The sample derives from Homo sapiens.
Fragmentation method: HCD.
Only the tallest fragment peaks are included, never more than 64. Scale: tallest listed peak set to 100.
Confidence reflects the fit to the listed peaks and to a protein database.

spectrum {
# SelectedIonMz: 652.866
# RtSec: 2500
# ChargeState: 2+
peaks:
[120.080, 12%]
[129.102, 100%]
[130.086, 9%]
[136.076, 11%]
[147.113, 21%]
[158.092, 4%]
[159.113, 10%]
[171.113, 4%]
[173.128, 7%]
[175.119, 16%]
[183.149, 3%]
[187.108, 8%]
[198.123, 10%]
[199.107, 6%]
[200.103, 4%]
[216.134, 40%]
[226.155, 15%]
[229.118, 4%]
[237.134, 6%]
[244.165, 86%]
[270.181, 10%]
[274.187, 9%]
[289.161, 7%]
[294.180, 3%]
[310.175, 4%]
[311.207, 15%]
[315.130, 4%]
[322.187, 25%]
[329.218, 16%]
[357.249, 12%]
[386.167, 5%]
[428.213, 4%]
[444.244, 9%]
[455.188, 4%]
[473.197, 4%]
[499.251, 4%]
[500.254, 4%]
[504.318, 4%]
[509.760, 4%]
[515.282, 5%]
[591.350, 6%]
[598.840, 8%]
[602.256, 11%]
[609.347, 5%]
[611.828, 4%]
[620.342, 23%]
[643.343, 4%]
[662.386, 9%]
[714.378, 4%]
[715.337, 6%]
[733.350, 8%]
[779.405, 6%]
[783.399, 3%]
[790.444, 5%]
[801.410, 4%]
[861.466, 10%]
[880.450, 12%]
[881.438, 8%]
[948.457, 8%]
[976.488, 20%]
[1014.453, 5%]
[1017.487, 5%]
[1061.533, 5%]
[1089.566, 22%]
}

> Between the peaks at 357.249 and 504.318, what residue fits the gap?
The separation is 147.069, consistent with phenylalanine (F) at residue mass 147.068.

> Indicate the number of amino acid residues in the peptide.
12 amino acid residues.

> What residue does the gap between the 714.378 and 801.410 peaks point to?
The interval measures 87.032 and matches serine (S), residue mass 87.032.

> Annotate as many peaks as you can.
147.11 y1 | 244.17 y2 | 357.25 y3 | 504.32 y4 | 591.35 y5 | 662.39 y6 | 790.44 y7 | 609.35 y11^2 | 216.13 b2 | 329.22 b3 | 444.24 b4 | 515.28 b5 | 643.34 b6 | 714.38 b7 | 801.41 b8 | 129.10 y1-H2O | 130.09 y1-NH3 | 226.16 y2-H2O | 198.12 b2-H2O | 199.11 b2-NH3 | 311.21 b3-H2O | 783.40 b8-H2O | 200.10 int AQ | 229.12 int LD | 315.13 int DAQ | 386.17 int DAQA | 428.21 int LDAQ | 120.08 F immonium

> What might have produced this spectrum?
SKLDAQASFLPK
Est. probability: 99%

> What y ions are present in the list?
y1, y2, y3, y4, y5, y6, y7 and y11.

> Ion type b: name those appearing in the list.
b2, b3, b4, b5, b6, b7 and b8.